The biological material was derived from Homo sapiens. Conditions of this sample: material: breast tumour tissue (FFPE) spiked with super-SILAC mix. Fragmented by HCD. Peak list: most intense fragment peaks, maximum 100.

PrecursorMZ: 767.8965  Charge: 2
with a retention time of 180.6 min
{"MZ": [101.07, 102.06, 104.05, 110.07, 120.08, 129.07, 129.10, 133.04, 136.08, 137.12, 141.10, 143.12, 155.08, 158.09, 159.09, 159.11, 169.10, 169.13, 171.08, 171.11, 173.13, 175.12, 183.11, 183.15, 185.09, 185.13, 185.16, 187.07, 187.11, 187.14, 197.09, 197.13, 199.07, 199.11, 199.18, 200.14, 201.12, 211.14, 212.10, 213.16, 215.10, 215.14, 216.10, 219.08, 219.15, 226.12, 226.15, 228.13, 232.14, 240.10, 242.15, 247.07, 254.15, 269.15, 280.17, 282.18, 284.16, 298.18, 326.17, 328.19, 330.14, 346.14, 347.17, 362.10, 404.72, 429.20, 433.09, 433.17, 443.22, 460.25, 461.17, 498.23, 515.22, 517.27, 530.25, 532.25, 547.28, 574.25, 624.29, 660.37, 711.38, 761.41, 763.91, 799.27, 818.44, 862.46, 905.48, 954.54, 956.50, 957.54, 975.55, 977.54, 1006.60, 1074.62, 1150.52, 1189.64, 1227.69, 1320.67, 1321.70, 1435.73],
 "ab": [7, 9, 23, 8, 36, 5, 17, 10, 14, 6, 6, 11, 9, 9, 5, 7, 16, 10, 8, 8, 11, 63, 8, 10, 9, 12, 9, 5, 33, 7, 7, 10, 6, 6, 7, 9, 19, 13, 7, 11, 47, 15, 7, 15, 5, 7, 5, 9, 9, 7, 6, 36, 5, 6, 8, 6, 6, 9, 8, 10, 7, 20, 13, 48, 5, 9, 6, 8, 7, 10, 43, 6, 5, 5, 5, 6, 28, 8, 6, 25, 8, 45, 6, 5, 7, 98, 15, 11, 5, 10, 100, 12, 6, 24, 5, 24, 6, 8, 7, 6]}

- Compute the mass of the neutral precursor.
  In daltons, 1533.778, from (m/z − 1.00728) × 2.

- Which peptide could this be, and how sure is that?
  VDMDVLTTLSLGDR
Confidence: 0.99

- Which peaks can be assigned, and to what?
  104.05 = Imm-M; 143.12 = int LG-28; 158.09 = y1-17; 171.11 = int LG; 173.13 = int LS-28; 175.12 = y1; 183.11 = int LS-18; 185.16 = int VL-28; 187.11 = a2; 187.14 = int LT-28; 197.09 = b2-18; 197.13 = int LT-18; 201.12 = int LS; 213.16 = int VL; 215.10 = b2; 215.14 = int LT; 219.08 = int DM-28; 247.07 = int DM; 328.19 = int DVL; 330.14 = y3-17; 346.14 = b3; 347.17 = y3; 362.10 = int DMD; 433.17 = a4; 460.25 = y4; 461.17 = b4; 530.25 = y5-17; 547.28 = y5; 660.37 = y6; 761.41 = y7; 862.46 = y8; 957.54 = y9-18; 975.55 = y9; 1074.62 = y10; 1189.64 = y11

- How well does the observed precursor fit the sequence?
  Error +4.9 ppm vs. calculated m/z 767.8927.

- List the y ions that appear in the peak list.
  y1, y3, y4, y5, y6, y7, y8, y9, y10 and y11.